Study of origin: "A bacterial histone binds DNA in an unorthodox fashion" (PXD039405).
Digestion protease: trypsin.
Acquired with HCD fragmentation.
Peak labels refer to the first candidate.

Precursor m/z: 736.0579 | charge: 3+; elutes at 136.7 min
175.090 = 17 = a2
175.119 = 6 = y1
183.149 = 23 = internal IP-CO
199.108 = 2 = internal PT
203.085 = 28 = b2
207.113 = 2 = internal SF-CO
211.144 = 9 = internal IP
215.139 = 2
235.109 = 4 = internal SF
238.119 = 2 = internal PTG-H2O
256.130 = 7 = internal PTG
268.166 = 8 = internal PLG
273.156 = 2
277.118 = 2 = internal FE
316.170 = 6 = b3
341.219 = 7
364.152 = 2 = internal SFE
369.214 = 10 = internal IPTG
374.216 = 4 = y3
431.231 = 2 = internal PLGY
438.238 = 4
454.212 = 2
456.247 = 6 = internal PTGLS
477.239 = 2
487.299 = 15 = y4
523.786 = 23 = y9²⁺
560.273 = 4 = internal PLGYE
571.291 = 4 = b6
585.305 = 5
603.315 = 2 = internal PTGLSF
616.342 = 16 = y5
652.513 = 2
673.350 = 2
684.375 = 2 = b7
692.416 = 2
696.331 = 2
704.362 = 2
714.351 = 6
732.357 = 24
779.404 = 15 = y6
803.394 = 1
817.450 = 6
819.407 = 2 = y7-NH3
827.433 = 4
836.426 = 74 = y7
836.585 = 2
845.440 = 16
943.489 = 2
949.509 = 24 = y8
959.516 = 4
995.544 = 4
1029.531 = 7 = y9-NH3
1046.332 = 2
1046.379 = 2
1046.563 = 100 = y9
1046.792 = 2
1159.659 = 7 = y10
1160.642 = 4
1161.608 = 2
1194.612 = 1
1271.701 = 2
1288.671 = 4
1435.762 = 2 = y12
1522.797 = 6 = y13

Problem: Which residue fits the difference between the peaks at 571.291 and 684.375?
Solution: The interval measures 113.084 and matches leucine or isoleucine (L/I), residue mass 113.084.

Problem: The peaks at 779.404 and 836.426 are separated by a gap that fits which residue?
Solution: The spacing of 57.022 matches glycine (G), whose residue mass is 57.021.

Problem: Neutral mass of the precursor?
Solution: With 1.00728 as the proton mass, (m/z − 1.00728) × 3 = 2205.152 Da.

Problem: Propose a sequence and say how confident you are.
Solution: AMIPTGLSFEIPLGYEIQAR [99%]